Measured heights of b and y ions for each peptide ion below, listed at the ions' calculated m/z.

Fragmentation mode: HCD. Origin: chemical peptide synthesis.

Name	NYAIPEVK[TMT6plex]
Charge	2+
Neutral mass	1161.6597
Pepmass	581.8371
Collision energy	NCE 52
m/z,Height,assignment
278.114,100,b2
349.151,62,b3
376.276,48,y1
475.344,29,y2
604.387,12,y3
701.440,17,y4

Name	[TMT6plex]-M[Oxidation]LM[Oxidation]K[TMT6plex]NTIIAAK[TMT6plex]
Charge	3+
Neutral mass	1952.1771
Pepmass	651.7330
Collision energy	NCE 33
m/z,Height,assignment
376.276,30,y1
377.206,10,b1
447.313,40,y2
518.350,70,y3
605.340,30,b6^2+
631.434,100,y4
658.937,20,y8^2+
661.882,40,b7^2+
718.424,20,b8^2+
744.518,30,y5
788.997,10,y10^2+

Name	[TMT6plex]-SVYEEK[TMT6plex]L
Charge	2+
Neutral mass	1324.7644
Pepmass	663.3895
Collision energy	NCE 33
m/z,Height,assignment
317.202,54,b1
416.271,75,b2
489.360,58,y2
579.334,36,b3
597.842,100,b6^2+
618.402,52,y3
708.377,53,b4
747.445,33,y4
837.419,53,b5
910.508,88,y5
1009.577,50,y6

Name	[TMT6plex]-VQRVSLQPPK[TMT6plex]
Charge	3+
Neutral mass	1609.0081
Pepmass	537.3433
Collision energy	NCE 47
m/z,Height,assignment
237.168,10,y2^2+
285.694,9,y3^2+
307.203,18,b3^2+
329.239,30,b1
356.737,3,b4^2+
376.276,86,y1
400.253,20,b5^2+
456.795,8,b6^2+
457.297,25,b2
473.328,100,y2
520.824,18,b7^2+
569.351,6,b8^2+
570.381,42,y3
613.398,4,b3
617.877,1,b9^2+
641.396,2,y9^2+
712.467,2,b4
799.499,4,b5
898.556,2,y6
912.583,8,b6
997.624,1,y7
1040.641,6,b7

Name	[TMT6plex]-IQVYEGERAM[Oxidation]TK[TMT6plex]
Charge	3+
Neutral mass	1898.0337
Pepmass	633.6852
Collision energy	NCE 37
m/z,Height,assignment
239.165,2,y2^2+
343.254,61,b1
348.202,2,y4^2+
376.276,100,y1
426.252,13,y5^2+
471.313,53,b2
477.323,50,y2
519.284,47,y7^2+
570.381,60,b3
583.805,3,y8^2+
602.830,43,b8^2+
638.348,7,b9^2+
665.337,8,y9^2+
695.396,13,y4
714.871,7,y10^2+
733.445,32,b4
778.901,20,y11^2+
862.487,54,b5
919.509,10,b6
1048.551,15,b7
1523.773,3,b11

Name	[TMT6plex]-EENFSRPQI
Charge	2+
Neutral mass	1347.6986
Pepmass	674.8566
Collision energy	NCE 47
m/z,Height,assignment
132.102,5,y1
260.160,11,y2
357.213,45,y3
359.213,59,b1
488.255,60,b2
496.754,7,b6^2+
513.314,6,y4
602.298,100,b3
747.415,7,y6
749.367,35,b4
836.399,21,b5
861.458,12,y7
990.500,7,y8